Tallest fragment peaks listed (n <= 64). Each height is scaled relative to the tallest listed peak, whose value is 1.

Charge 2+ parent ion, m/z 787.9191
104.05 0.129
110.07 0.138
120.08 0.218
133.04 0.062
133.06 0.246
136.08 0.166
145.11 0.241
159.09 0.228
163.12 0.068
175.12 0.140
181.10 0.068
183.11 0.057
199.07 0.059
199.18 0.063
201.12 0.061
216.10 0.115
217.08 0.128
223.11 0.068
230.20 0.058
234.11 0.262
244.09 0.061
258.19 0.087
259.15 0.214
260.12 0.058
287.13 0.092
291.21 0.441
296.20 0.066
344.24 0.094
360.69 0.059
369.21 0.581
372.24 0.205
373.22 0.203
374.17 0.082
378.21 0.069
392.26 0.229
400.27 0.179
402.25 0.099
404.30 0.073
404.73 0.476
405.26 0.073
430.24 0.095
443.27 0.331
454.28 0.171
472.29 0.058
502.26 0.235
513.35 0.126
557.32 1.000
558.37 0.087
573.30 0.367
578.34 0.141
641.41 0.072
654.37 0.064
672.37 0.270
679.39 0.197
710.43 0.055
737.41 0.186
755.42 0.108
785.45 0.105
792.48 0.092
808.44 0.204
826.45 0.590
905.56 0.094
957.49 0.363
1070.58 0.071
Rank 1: (itraq4)-NIANPTAMLLSATN, near certain
Mods: an iTRAQ 4-plex tag on the N-terminus; Elemental formula: C64[13C]3H115N18[15N]O22S; Error: -1.2 ppm; Bonds covered: 11 of 13; Protein match: Isocitrate dehydrogenase [NAD] subunit, mitochondrial (Idh3b, Q91VA7); Measured neutral mass: 1573.824 Da; Specificity: one end was not made by the enzyme; Residues the ladder does not order: L10-A12
Identified fragments: 104.05 is immonium M | 133.06 is y(1) | 145.11 is cleaved tag | 183.11 is internal LS-H2O | 201.12 is internal LS | 216.10 is y(2)-H2O | 217.08 is y(2)-NH3 | 234.11 is y(2) | 259.15 is b(1) | 260.12 is internal SAT | 287.13 is y(3)-H2O | 344.24 is a(2) | 372.24 is b(2) | 374.17 is y(4)-H2O | 443.27 is b(3) | 557.32 is b(4) | 654.37 is b(5) | 737.41 is b(6)-H2O | 755.42 is b(6) | 808.44 is b(7)-H2O | 826.45 is b(7) | 957.49 is b(8) | 1070.58 is b(9)

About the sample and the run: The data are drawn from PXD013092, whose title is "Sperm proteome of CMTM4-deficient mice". The sample was prepared from Mus musculus. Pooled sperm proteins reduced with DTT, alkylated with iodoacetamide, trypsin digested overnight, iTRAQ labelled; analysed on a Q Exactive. The proteins were cleaved with trypsin. Instrument: Q Exactive.